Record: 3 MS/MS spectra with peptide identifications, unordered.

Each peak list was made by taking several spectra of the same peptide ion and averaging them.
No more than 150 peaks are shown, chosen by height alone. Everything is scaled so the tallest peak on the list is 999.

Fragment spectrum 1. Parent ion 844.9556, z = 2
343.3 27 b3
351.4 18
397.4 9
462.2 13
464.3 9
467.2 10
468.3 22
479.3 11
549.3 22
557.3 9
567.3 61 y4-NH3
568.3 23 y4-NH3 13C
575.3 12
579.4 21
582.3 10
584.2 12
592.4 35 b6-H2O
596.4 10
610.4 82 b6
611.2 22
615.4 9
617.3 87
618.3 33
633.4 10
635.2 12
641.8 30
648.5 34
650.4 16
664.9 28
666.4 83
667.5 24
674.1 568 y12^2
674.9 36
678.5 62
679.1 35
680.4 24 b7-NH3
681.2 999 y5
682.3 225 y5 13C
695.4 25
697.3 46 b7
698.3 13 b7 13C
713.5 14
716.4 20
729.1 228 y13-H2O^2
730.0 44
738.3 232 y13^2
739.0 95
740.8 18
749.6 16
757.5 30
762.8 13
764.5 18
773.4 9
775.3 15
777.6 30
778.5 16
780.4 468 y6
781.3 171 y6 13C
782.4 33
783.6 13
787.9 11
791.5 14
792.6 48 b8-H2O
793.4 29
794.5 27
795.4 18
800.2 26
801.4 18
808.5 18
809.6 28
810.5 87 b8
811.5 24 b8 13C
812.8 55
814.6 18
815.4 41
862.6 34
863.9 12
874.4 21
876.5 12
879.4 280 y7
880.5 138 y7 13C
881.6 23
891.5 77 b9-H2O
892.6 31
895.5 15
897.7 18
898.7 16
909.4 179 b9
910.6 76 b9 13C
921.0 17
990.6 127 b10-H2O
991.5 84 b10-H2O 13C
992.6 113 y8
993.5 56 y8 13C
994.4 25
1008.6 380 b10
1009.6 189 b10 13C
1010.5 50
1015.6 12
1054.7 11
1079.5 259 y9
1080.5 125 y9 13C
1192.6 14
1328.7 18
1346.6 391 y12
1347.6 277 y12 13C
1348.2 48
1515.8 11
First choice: TLQPGLSLVVPFM(ox)DR - 99%
Calculated monoisotopic mass: 1687.8967 Da

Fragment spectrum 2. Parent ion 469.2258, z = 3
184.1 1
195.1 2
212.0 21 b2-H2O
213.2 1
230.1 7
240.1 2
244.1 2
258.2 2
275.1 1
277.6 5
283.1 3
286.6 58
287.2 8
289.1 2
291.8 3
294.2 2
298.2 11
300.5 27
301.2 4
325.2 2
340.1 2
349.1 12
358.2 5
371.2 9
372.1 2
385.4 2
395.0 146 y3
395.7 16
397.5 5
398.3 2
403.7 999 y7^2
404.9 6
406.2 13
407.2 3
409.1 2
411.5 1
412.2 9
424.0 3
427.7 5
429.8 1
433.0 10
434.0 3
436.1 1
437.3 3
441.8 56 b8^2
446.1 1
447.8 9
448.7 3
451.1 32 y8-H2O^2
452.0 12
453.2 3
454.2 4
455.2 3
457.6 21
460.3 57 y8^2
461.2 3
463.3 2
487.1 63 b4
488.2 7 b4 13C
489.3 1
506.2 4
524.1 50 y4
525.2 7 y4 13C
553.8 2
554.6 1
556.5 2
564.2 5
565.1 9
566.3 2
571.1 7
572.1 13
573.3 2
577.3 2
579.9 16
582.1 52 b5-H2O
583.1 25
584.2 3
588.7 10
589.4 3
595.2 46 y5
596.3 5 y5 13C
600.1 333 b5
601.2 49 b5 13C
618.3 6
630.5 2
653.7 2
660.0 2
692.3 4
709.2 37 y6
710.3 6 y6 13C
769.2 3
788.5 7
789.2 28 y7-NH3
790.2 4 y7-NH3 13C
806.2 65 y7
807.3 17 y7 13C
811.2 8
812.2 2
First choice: TQQEIPNAETM(ox)K - 99%
Calculated monoisotopic mass: 1404.6555 Da

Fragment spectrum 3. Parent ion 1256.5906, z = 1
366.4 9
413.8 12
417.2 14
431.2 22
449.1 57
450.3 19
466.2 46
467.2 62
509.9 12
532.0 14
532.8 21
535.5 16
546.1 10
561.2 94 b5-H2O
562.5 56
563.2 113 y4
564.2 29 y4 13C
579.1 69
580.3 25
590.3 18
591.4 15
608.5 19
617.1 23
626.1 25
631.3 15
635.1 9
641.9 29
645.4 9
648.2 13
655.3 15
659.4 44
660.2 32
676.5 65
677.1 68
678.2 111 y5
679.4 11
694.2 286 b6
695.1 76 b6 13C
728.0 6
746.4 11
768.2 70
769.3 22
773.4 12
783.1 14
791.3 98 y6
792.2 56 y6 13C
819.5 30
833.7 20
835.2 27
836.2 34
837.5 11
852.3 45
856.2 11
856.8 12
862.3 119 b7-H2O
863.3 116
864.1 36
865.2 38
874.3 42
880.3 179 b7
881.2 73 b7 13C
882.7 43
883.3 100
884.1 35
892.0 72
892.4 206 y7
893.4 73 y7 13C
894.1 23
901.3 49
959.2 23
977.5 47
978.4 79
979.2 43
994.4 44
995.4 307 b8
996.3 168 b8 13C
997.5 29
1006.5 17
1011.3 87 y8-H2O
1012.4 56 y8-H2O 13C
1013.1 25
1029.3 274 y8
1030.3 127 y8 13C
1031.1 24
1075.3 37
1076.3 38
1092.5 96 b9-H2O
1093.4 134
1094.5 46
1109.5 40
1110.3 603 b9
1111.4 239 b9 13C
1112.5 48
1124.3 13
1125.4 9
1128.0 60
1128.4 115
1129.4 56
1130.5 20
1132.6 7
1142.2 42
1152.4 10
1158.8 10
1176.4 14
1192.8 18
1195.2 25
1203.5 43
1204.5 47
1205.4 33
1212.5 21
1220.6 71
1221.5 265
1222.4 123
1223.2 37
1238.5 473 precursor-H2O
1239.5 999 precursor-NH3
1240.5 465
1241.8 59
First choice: NIHTLDWDDK - 99%
Calculated monoisotopic mass: 1255.5833 Da

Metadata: Sample from Escherichia coli. Precursors were fragmented using CID. Low-resolution MS/MS; allow 0.5 m/z on fragment masses.